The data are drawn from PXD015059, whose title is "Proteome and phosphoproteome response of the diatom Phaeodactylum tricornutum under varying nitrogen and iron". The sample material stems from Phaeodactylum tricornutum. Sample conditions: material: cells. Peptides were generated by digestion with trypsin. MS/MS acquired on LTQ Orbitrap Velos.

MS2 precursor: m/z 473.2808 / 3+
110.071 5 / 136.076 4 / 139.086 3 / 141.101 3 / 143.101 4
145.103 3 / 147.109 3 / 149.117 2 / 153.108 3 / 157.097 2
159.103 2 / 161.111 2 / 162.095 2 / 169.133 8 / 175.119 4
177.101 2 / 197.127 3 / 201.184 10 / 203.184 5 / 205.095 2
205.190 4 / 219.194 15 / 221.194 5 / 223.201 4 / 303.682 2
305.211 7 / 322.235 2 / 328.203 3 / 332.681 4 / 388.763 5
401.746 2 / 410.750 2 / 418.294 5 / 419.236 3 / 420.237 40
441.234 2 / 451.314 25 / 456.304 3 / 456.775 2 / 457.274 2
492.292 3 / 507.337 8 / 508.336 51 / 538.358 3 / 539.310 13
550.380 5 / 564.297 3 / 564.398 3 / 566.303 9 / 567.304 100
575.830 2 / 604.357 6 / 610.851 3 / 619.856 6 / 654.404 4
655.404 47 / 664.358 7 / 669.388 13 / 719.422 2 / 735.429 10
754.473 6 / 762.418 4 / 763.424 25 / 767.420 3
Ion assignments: 169.133 [PV-CO internal], 177.101 [FG-CO internal], 197.127 [PV internal], 205.095 [FG internal], 305.211 [intact tag], 328.203 [y3 2+], 420.237 [b1], 451.314 [y1], 508.336 [y2], 539.310 [a2], 567.304 [b2], 655.404 [y3], 664.358 [b3], 735.429 [a4], 754.473 [y4], 763.424 [b4]
Assignment: [iTRAQ8plex]-DFPVFGK[iTRAQ8plex]
Conf.: 0.99
Mods: an iTRAQ 8-plex tag on the N-terminus and an iTRAQ 8-plex tag on K7
Molecular formula: C54[13C]14H104N14[15N]2O16
Calculated mass: 1416.8227 Da
Backbone bonds with an ion: 6 of 6
Source protein: Diphosphomevalonate decarboxylase (PTTT1_LOCUS6093, A0A8J9SP24)
Organism: Phaeodactylum tricornutum